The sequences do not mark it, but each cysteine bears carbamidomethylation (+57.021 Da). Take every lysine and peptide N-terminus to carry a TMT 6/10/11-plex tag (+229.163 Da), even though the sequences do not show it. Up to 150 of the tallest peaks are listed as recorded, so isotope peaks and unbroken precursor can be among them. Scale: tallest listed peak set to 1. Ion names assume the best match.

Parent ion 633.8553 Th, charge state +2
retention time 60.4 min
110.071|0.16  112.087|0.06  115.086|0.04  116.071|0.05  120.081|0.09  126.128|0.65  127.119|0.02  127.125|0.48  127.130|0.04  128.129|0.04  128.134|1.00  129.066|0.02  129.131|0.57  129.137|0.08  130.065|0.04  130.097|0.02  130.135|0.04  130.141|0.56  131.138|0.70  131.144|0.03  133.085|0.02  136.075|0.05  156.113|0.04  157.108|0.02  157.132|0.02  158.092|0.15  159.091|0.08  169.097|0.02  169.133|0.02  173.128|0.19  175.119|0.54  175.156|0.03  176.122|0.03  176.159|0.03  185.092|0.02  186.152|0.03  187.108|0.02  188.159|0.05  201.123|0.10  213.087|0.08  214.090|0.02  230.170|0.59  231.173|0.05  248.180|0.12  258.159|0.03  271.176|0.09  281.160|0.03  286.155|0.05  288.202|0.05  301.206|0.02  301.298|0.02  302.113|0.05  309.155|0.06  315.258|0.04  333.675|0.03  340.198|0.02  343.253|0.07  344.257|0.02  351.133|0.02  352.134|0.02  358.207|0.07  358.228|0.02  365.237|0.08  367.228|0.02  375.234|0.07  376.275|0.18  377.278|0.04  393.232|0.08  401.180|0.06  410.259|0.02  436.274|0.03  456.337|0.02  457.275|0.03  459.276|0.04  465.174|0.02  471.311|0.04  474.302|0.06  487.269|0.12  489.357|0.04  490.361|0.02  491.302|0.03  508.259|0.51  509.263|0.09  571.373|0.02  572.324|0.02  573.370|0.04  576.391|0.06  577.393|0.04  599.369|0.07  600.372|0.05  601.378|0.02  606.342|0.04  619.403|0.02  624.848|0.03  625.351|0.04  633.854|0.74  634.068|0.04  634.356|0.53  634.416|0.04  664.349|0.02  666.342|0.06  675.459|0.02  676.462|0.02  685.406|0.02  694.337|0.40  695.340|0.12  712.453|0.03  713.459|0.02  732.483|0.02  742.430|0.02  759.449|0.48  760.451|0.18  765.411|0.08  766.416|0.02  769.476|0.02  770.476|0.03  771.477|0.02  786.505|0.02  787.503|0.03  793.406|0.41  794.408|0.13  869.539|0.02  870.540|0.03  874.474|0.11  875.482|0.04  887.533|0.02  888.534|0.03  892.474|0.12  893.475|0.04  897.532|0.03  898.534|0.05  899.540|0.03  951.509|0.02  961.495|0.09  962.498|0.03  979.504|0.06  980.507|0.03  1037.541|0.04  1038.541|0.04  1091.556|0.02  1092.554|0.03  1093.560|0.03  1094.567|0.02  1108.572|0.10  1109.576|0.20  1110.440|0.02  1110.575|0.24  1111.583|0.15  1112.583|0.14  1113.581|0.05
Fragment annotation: imm. R-NH3 = 112.09; tag reporter = 126.13; tag reporter = 127.12; tag reporter = 127.13; tag reporter = 127.13; tag reporter = 128.13; tag reporter = 128.13; tag reporter = 129.13; tag reporter = 129.14; tag reporter = 130.14; tag reporter = 130.14; tag reporter = 131.14; tag reporter = 131.14; imm. Y = 136.08; y1-H2O = 157.11; y1-NH3 = 158.09; imm. W = 159.09; int VS-H2O = 169.10; int SL-CO = 173.13; y1 = 175.12; y1 M+1 = 176.12; int VS = 187.11; int SL = 201.12; whole tag = 230.17; whole tag M+1 = 231.17; int WV-CO = 258.16; y2-NH3 = 271.18; int WV = 286.16; y2 = 288.20; int DW = 302.11; y3-NH3 = 358.21; a1 = 365.24; y3 = 375.23; b1 = 393.23; int DWV = 401.18; y4-NH3 = 457.28; y4 = 474.30; b2 = 508.26; b2 M+1 = 509.26; y5 = 573.37; p-H2O^2+ = 624.85; p-H2O^2+ M+1 = 625.35; p^2+ = 633.85; p^2+ M+1 = 634.36; a3 = 666.34; b3 = 694.34; b3 M+1 = 695.34; y6 = 759.45; y6 M+1 = 760.45; a4 = 765.41; a4 M+1 = 766.42; b4 = 793.41; b4 M+1 = 794.41; y7 = 874.47; y7 M+1 = 875.48; b5 = 892.47; b5 M+1 = 893.48; a6 = 951.51; b6-H2O = 961.50; b6-H2O M+1 = 962.50; b6 = 979.50; b6 M+1 = 980.51
Peptide candidates:
- YDWVVSLR: 99%
Chemical formula: C57[13C]4H92N13[15N]O15
Theoretical neutral mass: 1265.6971 Da
Precursor error: -0.8 ppm
Intensity explained: 74%
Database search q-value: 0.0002
Order taken from the database: none

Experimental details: The enzyme used for digestion was trypsin.